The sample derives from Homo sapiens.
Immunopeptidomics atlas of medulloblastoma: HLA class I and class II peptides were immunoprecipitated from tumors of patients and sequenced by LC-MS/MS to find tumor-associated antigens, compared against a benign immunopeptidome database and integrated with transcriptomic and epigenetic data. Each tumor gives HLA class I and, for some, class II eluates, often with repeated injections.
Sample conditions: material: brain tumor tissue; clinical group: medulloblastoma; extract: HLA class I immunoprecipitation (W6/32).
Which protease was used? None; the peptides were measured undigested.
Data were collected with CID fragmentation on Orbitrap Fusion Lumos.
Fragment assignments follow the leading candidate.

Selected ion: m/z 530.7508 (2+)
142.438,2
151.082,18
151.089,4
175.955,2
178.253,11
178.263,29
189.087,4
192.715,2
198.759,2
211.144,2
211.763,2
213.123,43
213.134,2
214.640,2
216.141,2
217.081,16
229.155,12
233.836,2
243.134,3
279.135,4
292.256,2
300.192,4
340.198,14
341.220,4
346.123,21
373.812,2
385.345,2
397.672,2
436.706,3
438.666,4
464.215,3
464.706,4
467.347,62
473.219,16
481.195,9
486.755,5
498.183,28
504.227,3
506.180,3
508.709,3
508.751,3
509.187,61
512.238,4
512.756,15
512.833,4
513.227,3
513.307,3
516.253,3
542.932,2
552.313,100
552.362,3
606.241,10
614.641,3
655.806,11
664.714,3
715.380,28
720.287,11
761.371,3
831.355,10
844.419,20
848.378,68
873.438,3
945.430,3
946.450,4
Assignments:
189.087: a2
213.123: y2
217.081: b2
340.198: int PNK
341.220: y3
346.123: b3
464.215: b8-H2O++
464.706: b8-NH3++
473.219: b8++
481.195: a4
509.187: b4
552.313: y5
606.241: b5
715.380: y6
720.287: b6
831.355: b7-NH3
844.419: y7
848.378: b7
945.430: b8
Candidate peptides:
* SEEYPNKPP, probability 99%
Mods: none | Chemical formula: C47H69N11O17 | Protein: Ubiquitin-conjugating enzyme E2 B (UBE2B, P63146) | Residues: 60-68 | Residues the ladder does not order: S1-E2